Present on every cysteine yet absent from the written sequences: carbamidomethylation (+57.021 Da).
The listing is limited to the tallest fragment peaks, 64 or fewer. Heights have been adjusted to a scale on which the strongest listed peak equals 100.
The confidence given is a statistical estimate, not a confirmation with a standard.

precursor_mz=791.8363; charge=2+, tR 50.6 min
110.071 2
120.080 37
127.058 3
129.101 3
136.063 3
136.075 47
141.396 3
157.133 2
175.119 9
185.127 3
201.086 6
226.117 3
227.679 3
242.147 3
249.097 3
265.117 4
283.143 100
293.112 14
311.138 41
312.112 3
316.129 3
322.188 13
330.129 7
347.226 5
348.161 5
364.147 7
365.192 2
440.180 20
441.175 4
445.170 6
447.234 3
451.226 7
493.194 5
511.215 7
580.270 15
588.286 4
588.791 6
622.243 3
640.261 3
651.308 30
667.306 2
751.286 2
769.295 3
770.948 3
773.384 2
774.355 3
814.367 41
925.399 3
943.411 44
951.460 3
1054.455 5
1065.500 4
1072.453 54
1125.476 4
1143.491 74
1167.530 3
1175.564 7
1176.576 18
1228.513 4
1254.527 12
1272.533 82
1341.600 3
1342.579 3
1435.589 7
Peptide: FYEAEEYAEEFR
Conf.: very high
Close rivals: none
Mods: none; Formula: C73H95N15O25; Error: -2.7 ppm; Share of listed intensity explained: 85%; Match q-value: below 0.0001; From protein: HLA class I histocompatibility antigen, alpha chain F (HLA-F, P30511); Protein positions: 167-178; Residues the ladder does not order: none
Explained peaks: 120.080 (Imm-F) | 136.075 (Imm-Y) | 175.119 (y1) | 201.086 (int(EA)) | 265.117 (int(YE-CO)) | 283.143 (a2) | 293.112 (int(YE)) | 311.138 (b2) | 322.188 (y2) | 330.129 (int(EAE)) | 364.147 (int(YEA)) | 440.180 (b3) | 451.226 (y3) | 493.194 (int(YEAE)) | 511.215 (b4) | 580.270 (y4) | 622.243 (b5-H2O) | 640.261 (b5) | 651.308 (y5) | 751.286 (b6-H2O) | 769.295 (b6) | 814.367 (y6) | 925.399 (y7-H2O) | 943.411 (y7) | 1054.455 (y8-H2O) | 1072.453 (y8) | 1125.476 (y9-H2O) | 1143.491 (y9) | 1254.527 (y10-H2O) | 1272.533 (y10) | 1435.589 (y11)

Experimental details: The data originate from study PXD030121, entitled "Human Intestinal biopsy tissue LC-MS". Organism of origin: Homo sapiens. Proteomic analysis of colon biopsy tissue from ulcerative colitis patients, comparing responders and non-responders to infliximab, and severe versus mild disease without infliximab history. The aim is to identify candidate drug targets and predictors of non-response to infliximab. The sample: material: colon biopsy tissue; clinical group: severe ulcerative colitis; treatment: none (no infliximab history). The peptides result from digestion with trypsin. Acquisition: HCD on Orbitrap Exploris 480.